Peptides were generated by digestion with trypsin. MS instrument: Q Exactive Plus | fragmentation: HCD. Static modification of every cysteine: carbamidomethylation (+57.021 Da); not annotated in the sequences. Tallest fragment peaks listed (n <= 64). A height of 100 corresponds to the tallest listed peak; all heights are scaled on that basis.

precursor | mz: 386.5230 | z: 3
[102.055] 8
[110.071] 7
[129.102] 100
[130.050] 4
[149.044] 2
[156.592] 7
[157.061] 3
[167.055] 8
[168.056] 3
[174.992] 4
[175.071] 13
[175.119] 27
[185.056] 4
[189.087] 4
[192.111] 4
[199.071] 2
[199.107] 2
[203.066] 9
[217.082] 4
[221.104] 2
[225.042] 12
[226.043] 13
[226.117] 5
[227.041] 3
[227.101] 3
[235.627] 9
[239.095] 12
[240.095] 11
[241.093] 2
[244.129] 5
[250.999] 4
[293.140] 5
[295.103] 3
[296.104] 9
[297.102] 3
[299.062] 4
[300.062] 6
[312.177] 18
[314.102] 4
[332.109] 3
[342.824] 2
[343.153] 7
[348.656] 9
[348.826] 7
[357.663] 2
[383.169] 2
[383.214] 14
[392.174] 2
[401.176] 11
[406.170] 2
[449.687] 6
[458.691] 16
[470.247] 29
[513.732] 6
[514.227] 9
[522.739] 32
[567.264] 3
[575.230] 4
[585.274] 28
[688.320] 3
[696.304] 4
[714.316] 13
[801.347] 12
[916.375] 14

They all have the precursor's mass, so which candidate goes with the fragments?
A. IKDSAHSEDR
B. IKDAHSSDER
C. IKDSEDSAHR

The answer is C, IKDSEDSAHR. The b and y ion matches total 8 for A, 6 for B and 17 for C.

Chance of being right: 99%
Peak annotations:
175.12: y1
312.18: y2
156.59: y2 2+
383.21: y3
192.11: y3 2+
470.25: y4
235.63: y4 2+
585.27: y5
293.14: y5 2+
714.32: y6
357.66: y6 2+
801.35: y7
401.18: y7 2+
916.38: y8
458.69: y8 2+
522.74: y9 2+
348.83: y9 3+
688.32: b6
567.26: y5-H2O
696.30: y6-H2O
348.66: y6-H2O 2+
392.17: y7-H2O 2+
449.69: y8-H2O 2+
513.73: y9-H2O 2+
514.23: y9-NH3 2+
175.07: DS-CO internal
185.06: DS-H2O internal
189.09: SE-CO internal
199.07: SE-H2O internal
203.07: DS internal
217.08: SE internal
244.13: KD internal
332.11: DSE internal
102.06: imm. E
110.07: imm. H